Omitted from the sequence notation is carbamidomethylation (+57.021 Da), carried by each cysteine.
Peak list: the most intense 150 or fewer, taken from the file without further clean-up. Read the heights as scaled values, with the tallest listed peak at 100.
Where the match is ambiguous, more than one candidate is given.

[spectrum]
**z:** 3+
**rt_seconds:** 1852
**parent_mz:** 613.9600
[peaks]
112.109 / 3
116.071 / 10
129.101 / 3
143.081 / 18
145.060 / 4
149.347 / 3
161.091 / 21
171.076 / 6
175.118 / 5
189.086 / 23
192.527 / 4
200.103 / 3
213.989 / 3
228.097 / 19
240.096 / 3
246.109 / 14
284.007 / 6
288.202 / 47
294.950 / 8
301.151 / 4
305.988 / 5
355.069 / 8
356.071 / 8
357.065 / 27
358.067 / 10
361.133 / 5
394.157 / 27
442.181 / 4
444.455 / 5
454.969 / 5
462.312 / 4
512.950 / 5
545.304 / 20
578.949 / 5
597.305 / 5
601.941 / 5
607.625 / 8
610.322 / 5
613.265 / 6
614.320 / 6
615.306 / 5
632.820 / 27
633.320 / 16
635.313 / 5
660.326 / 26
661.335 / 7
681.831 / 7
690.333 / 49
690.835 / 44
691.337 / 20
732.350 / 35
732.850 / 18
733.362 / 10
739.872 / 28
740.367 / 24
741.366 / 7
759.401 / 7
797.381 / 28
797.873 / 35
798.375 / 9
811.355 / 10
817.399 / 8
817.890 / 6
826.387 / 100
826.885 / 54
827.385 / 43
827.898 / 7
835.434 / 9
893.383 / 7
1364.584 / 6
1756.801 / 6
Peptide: STGMTSRSGTDVDAAN(+0.98)LR
Reliability: 90%
Alternatives: nothing close
Modified residues: deamidation on N16
Molecular formula: C71H122N24O31S
Protein: Caspase-3 (CASP3, P42574)
Measured neutral mass: 1838.858 Da
Peak labels: 143.08 = AA internal | 145.06 = SG internal | 161.09 = a2+ | 171.08 = b2-H2O+ | 175.12 = y1+ | 189.09 = b2+ | 228.10 = b3-H2O+ | 246.11 = b3+ | 288.20 = y2+ | 361.13 = SGTD internal | 545.30 = y5+ | 660.33 = y6+ | 661.34 = y6+ iso1 | 681.83 = y13++ | 732.35 = y14++ | 732.85 = y14++ iso1 | 759.40 = y7+ | 797.87 = y15++ | 798.38 = y15++ iso1 | 826.39 = y16++ | 826.89 = y16++ iso1 | 827.39 = y16++ iso2

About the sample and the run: Sample from Homo sapiens. Protease for the digest: trypsin. Fragmentation: HCD.